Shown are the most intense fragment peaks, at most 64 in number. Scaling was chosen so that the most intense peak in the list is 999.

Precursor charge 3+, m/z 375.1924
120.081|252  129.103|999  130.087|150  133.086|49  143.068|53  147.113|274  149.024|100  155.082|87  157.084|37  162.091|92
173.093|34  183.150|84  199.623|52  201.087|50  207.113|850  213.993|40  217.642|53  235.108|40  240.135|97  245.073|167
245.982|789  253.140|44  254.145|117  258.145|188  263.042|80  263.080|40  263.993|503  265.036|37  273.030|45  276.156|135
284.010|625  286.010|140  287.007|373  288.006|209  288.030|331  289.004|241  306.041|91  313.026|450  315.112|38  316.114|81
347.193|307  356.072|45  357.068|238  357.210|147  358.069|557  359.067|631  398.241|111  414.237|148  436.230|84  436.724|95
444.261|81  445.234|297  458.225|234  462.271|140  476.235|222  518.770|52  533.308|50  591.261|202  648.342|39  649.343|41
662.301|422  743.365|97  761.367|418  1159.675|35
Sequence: SFKVADEAEK (confidence 99%)
Modifications: none
Monoisotopic mass: 1122.5557 Da
Intensity explained: 46%
Measured neutral mass: 1122.555 Da
Matched peaks: y1-H2O 129.103; a2 207.113; y6 662.301; y7 761.367; y3 347.193; y8(2+) 445.234; y1 147.113; imm(F) 120.081; y4-H2O 458.225; y4 476.235; y5 591.261; y2-H2O 258.145; y1-NH3 130.087; int(KVAD) 414.237; b4 462.271; y2 276.156; y7-H2O 743.365; y8-NH3(2+) 436.724; y8-H2O(2+) 436.230; int(ADE) 316.114; b4-H2O 444.261; y9(2+) 518.770; b5 533.308; b2 235.108; b6 648.342

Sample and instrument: Sample origin: Homo sapiens. enzyme=trypsin. Fragmented by HCD.